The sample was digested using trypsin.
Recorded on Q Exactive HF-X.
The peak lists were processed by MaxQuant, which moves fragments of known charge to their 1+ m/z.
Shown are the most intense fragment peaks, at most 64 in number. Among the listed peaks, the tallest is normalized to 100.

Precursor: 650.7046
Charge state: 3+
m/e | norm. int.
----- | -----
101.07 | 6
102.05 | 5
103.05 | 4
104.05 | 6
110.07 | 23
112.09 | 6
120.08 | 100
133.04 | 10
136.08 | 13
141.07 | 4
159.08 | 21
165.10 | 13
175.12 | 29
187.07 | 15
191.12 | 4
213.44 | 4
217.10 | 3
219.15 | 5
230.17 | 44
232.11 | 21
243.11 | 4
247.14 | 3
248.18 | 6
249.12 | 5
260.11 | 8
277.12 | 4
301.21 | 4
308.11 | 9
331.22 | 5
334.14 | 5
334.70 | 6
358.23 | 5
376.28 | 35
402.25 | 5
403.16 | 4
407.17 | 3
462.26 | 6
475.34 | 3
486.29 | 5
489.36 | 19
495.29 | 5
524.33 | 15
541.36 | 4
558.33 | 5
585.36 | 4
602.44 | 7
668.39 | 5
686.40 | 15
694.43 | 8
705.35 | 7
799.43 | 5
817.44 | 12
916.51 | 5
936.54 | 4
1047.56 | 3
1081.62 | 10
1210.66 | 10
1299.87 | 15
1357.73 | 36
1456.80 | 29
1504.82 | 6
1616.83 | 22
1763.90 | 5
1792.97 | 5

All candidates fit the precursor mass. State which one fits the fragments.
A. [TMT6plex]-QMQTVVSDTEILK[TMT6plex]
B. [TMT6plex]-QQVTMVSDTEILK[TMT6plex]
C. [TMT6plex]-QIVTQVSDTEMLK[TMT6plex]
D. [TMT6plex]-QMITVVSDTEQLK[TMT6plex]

Selected: B, [TMT6plex]-QQVTMVSDTEILK[TMT6plex]. Totals of matched b and y ions: 6 for A, 9 for B, 3 for C and 3 for D.

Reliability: high, 99%
What each peak is: 376.28 [y1] | 489.36 [y2] | 602.44 [y3] | 358.23 [b1] | 486.29 [b2] | 585.36 [b3] | 686.40 [b4] | 817.44 [b5] | 916.51 [b6] | 558.33 [y8-H2O(2+)] | 668.39 [b4-H2O] | 799.43 [b5-H2O] | 101.07 [Imm-Q] | 102.05 [Imm-E] | 104.05 [Imm-M] | 230.17 [whole tag]